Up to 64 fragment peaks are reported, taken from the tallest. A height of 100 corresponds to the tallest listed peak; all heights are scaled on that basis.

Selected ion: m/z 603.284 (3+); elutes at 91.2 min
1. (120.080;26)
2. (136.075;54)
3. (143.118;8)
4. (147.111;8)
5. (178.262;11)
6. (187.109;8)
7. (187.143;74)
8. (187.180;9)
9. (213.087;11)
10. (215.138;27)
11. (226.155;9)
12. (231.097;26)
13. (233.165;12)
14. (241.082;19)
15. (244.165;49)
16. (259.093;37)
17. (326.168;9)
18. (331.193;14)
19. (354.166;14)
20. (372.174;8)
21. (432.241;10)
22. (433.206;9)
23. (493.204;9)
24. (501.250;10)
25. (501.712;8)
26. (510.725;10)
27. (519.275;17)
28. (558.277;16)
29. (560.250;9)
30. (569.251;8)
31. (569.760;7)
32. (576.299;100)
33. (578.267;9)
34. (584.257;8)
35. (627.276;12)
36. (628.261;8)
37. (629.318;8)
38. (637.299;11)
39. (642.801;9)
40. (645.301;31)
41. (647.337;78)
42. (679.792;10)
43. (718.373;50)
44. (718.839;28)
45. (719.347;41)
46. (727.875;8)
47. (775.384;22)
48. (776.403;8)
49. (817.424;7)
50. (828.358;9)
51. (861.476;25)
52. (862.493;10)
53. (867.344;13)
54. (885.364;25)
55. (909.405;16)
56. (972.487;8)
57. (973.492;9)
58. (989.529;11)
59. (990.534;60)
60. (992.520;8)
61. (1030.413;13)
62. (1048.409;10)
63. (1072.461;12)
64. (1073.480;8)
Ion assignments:
y1 +K 147.111
y2 +P 244.165
y3 +S 331.193
y4 +T 432.241
y5 +S 519.275
y6 +G 576.299
y7 +A 647.337
y8 +A 718.373
y11++ +D[Cation:Na]TY 560.250
y13++ +GL 645.301
y14++ +F 718.839
y15++ +I 775.384
b2 +EE 259.093
b3 +I 372.174
y2-H2O 226.155
y7-H2O 629.318
b2-H2O 241.082
b3-H2O 354.166
b8-H2O 909.405
b9-H2O 1072.461
a2 231.097
imm F 120.080
imm Y 136.075
y14++ M+1 719.347
Best candidate: EEIFGLDTYAAGSTSPK with a sodium ion in place of a proton (+21.982 Da); the site is not settled (fairly confident)
Neutral mass: 1806.830 Da

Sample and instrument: Experimental condition: organism: Saccharomyces cerevisiae. Proteins were proteolysed with trypsin. The fragmentation method was HCD.